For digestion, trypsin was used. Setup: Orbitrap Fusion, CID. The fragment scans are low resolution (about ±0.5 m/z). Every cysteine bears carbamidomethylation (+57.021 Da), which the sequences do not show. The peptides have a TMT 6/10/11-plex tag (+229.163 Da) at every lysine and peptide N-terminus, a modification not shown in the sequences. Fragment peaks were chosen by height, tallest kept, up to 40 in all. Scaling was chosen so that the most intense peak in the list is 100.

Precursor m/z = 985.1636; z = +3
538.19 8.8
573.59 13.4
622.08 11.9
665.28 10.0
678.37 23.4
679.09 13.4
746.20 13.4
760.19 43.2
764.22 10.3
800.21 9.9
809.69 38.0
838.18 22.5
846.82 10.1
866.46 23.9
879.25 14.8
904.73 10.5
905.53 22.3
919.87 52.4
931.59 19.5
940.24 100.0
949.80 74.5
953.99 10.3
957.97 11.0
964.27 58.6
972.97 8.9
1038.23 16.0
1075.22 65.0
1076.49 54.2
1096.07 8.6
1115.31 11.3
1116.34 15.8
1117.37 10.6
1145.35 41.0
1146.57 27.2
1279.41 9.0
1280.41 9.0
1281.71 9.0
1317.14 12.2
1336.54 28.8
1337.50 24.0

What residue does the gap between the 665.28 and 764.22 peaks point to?
The gap amounts to 98.94; the matching residue is valine (V) at residue mass 99.07.

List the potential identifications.
1. HYTLNSEAPLYVGGM[Oxidation]PVDVNSAAFR (0.99)

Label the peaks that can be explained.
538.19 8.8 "y_10^2+ or b_7^2+"
573.59 13.4 "n/a"
622.08 11.9 "n/a"
665.28 10.0 "y_6"
678.37 23.4 "b_10^2+"
679.09 13.4 "n/a"
746.20 13.4 "y_7-18"
760.19 43.2 "b_11^2+"
764.22 10.3 "y_7"
800.21 9.9 "y_15^2+ or b_12-18^2+"
809.69 38.0 "b_12^2+"
838.18 22.5 "b_13^2+"
846.82 10.1 "n/a"
866.46 23.9 "b_14^2+"
879.25 14.8 "y_8"
904.73 10.5 "y_17^2+"
905.53 22.3 "n/a"
919.87 52.4 "n/a"
931.59 19.5 "n/a"
940.24 100.0 "y_18^2+ or b_15^2+"
949.80 74.5 "n/a"
953.99 10.3 "n/a"
957.97 11.0 "n/a"
964.27 58.6 "n/a"
972.97 8.9 "n/a"
1038.23 16.0 "b_17^2+"
1075.22 65.0 "y_10"
1076.49 54.2 "n/a"
1096.07 8.6 "n/a"
1115.31 11.3 "n/a"
1116.34 15.8 "n/a"
1117.37 10.6 "n/a"
1145.35 41.0 "b_8 or b_19^2+"
1146.57 27.2 "n/a"
1279.41 9.0 "y_12"
1280.41 9.0 "y_12 13C"
1281.71 9.0 "n/a"
1317.14 12.2 "n/a"
1336.54 28.8 "y_13"
1337.50 24.0 "n/a"

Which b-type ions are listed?
b10, b11, b12, b13, b14 and b17.

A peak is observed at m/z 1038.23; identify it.
The ion b_17^2+ gives the peak at m/z 1038.23; it corresponds to the first 17 residues (HYTLNSEAPLYVGGMPV), charge 2+.